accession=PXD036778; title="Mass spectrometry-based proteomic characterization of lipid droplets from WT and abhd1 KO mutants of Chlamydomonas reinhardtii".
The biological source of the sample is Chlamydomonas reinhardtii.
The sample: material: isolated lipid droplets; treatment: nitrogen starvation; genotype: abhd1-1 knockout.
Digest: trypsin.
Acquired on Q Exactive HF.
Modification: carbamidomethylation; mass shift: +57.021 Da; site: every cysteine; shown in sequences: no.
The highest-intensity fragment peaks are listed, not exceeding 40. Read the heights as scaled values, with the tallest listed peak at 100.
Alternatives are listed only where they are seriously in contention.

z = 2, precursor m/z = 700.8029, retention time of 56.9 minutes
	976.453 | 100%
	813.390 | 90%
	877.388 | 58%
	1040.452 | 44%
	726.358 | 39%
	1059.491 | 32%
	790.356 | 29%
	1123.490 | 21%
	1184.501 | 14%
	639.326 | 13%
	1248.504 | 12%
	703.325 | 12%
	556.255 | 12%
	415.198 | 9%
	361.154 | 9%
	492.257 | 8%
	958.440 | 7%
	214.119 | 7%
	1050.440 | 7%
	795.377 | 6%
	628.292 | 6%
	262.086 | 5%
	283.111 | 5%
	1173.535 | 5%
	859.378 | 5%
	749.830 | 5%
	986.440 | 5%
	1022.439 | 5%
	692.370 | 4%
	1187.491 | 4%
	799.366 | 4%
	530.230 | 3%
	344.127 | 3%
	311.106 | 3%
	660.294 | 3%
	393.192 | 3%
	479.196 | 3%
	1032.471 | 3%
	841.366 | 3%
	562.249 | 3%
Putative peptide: VNM(+15.99)YSSFYM(+15.99)AR
Estimated confidence: confident, 99%
Alternative assignments: none
Molecular formula: C61H89N15O19S2
Protein match: Betaine lipid synthase (BTA1, Q6DN05)
Position in protein: 648-658
Order not fixed by the main ion series: V1-N2, M9-R11
Peak labels: 214.119 is b2; 344.127 is b3-NH3; 361.154 is b3; 393.192 is y3; 492.257 is y4-CH4SO; 556.255 is y4; 639.326 is y5-CH4SO; 703.325 is y5; 726.358 is y6-CH4SO; 790.356 is y6; 813.390 is y7-CH4SO; 859.378 is y7-H2O; 877.388 is y7; 976.453 is y8-CH4SO; 1022.439 is y8-H2O; 1040.452 is y8; 1123.490 is y9-CH4SO; 1187.491 is y9